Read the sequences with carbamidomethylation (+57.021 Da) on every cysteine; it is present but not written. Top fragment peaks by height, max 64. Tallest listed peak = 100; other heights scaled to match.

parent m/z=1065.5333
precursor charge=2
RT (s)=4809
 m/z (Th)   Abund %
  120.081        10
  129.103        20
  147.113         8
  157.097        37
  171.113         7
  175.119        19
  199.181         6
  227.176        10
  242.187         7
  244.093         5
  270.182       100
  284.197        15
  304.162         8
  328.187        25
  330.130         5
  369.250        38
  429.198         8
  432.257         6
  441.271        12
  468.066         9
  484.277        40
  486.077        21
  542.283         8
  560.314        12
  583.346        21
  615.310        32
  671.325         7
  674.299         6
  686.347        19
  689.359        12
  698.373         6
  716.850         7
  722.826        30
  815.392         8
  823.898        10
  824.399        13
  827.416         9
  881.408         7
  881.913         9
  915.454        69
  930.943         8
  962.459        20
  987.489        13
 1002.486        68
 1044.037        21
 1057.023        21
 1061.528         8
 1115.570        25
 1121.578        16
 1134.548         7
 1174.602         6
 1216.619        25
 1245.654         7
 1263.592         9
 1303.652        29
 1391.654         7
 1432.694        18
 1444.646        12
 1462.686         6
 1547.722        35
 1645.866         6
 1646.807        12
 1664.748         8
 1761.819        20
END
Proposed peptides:
1. [+43.0058]-LLVDVDESTLSPEEQKER: firm, 99%
PTMs: carbamylation on the N-terminus
Formula: C89H148N24O36
Mass error: +1.5 ppm
Intensity explained: 68%
Bond coverage: 16 of 17
Protein: Splicing factor 3B subunit 1 (SF3B1, O75533)
Location: 478-495
Residues the ladder does not order: P12-E13
Labelled peaks:
a1: 129.103
b1: 157.097
y1: 175.119
a2: 242.187
b2: 270.182
y2: 304.162
int LVD: 328.187
int DVD: 330.130
b3: 369.250
int VDVD: 429.198
y3: 432.257
b4: 484.277
y4: 560.314
b5: 583.346
y5: 689.359
b6: 698.373
y12 2+: 716.850
y14-NH3 2+: 815.392
y14 2+: 823.898
y14 2+ isotope: 824.399
b7: 827.416
y15 2+: 881.408
y15 2+ isotope: 881.913
y7: 915.454
y16 2+: 930.943
y17 2+: 987.489
y8: 1002.486
prec-NH3 2+: 1057.023
y9: 1115.570
y10: 1216.619
y11: 1303.652
y12: 1432.694
y13: 1547.722
y15: 1761.819

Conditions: Biological source: Homo sapiens. Digestion protease: trypsin. Fragmented using HCD.